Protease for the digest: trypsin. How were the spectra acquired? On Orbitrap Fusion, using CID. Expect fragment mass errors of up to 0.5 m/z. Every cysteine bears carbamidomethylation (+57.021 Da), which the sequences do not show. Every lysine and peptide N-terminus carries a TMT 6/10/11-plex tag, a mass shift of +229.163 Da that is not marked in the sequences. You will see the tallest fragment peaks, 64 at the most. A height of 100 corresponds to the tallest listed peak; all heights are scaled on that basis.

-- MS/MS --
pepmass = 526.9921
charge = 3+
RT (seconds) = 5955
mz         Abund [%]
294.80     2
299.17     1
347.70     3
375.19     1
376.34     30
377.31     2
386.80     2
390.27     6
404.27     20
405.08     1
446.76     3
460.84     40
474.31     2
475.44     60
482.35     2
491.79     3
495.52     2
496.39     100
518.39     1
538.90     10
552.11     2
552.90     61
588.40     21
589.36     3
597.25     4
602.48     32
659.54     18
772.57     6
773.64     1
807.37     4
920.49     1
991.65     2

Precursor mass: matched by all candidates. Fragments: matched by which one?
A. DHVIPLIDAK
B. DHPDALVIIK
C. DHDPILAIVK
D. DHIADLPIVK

Answer: C
Matched b and y ions per candidate: 4 for A, 4 for B, 20 for C and 9 for D.

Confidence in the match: 99%
Identified fragments: [(496.39, "b7²⁺"), (552.90, "b8²⁺"), (475.44, "y2"), (460.84, "b6²⁺"), (602.48, "b9²⁺"), (376.34, "y1"), (588.40, "y3"), (404.27, "b5²⁺"), (659.54, "y4"), (772.57, "y5"), (597.25, "b3"), (807.37, "b5"), (347.70, "b4²⁺"), (589.36, "y3 M+1"), (491.79, "y7²⁺"), (377.31, "y1 M+1"), (482.35, "b2"), (991.65, "b7"), (920.49, "b6"), (773.64, "y5 M+1")]